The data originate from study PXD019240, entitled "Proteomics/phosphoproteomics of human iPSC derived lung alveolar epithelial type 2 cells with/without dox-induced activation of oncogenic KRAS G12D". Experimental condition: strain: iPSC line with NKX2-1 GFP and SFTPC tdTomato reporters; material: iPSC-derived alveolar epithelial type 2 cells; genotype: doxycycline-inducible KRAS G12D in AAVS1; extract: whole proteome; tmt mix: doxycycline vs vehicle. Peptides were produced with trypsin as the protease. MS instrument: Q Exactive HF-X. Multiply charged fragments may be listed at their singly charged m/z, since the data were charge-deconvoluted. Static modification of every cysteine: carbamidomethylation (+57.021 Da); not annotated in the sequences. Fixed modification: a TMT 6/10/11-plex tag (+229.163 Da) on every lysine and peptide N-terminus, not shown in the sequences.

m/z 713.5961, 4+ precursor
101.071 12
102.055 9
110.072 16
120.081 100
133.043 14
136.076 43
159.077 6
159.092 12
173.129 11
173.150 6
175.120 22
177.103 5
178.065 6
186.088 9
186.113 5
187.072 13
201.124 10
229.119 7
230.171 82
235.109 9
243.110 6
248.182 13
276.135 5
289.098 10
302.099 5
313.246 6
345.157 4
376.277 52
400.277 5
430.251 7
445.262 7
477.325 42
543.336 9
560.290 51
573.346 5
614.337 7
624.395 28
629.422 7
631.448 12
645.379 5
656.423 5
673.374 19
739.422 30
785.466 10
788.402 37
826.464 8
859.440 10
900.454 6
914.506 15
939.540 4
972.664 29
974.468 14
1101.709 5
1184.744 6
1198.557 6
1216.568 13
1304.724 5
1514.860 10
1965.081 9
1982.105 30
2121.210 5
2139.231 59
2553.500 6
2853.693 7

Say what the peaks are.
376.277 y1; 477.325 y2; 624.395 y3; 739.422 y4; 939.540 y6; 445.262 b2; 560.290 b3; 673.374 b4; 788.402 b5; 859.440 b6; 974.468 b7; 1216.568 b10; 1198.557 b10-H2O; 645.379 a4; 159.077 int(DA-CO); 173.129 int(SI-CO); 186.088 int(GQ); 187.072 int(DA); 201.124 int(SI); 229.119 int(DI); 235.109 int(FS); 243.110 int(GQG); 289.098 int(CQ); 302.099 int(DAD); 101.071 immonium Q; 120.081 immonium F; 133.043 immonium C(cam); 230.171 whole tag

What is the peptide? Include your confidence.
SQDIDADGQGFCQGGFSIDFTK
Conf.: confident, 99%

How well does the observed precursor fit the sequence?
theoretical_mz=713.5957; error=+0.6 ppm.